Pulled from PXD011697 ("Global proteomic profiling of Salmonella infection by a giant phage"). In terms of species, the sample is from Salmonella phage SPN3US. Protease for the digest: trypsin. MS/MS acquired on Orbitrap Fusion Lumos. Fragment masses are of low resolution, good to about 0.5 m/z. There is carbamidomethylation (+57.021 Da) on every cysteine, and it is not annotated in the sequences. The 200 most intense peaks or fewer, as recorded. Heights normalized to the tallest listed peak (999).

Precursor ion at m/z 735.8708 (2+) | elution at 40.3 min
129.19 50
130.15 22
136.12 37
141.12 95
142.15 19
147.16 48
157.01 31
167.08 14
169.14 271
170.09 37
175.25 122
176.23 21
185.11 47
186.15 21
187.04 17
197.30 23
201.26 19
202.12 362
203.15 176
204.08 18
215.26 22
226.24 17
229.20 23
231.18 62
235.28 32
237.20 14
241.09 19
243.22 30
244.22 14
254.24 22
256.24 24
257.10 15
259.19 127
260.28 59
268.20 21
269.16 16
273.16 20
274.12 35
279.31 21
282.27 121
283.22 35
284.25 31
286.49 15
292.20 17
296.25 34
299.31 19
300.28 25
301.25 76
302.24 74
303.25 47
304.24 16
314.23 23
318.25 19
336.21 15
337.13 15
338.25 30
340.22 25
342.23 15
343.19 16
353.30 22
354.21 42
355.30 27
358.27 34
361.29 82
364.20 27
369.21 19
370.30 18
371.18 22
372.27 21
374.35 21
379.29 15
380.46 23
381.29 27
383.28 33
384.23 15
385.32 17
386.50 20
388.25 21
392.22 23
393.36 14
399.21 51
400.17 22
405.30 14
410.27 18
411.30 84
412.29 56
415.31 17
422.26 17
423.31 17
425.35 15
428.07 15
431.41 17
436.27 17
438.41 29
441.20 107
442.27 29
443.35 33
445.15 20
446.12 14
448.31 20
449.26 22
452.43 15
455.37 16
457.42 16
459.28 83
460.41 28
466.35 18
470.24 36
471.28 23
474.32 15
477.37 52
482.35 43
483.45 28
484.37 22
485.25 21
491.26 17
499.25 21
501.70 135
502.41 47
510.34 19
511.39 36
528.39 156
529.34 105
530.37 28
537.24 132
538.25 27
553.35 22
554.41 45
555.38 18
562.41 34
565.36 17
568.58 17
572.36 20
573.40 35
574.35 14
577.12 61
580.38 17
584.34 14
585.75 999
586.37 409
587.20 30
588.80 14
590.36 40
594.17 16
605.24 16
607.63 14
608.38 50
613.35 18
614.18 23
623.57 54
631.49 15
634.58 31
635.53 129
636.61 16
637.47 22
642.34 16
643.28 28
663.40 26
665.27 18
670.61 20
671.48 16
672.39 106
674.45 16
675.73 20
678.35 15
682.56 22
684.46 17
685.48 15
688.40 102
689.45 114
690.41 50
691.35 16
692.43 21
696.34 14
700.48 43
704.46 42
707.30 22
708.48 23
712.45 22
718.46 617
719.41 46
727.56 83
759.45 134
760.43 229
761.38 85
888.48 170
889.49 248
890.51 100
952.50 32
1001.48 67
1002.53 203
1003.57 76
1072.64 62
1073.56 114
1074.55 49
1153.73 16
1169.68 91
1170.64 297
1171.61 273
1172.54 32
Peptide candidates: {"SNVPALEACPQ(deam)KR": "65%", "none of these": "35%"}
Peaks accounted for: 175.25 y1 | 185.11 b2-NH3 | 202.12 b2 | 273.16 a3 | 301.25 b3 | 303.25 y2 | 441.20 a5 | 501.70 y8^2 | 528.39 y9-H2O^2 | 529.34 y4 | 530.37 y4+i | 537.24 y9^2 | 585.75 y10^2 | 635.53 y11^2 | 672.39 y5-NH3 | 689.45 y5 | 690.41 y5+i | 760.43 y6 | 761.38 y6+i | 889.49 y7 | 890.51 y7+i | 1002.53 y8 | 1003.57 y8+i | 1073.56 y9 | 1074.55 y9+i | 1170.64 y10 | 1171.61 y10+i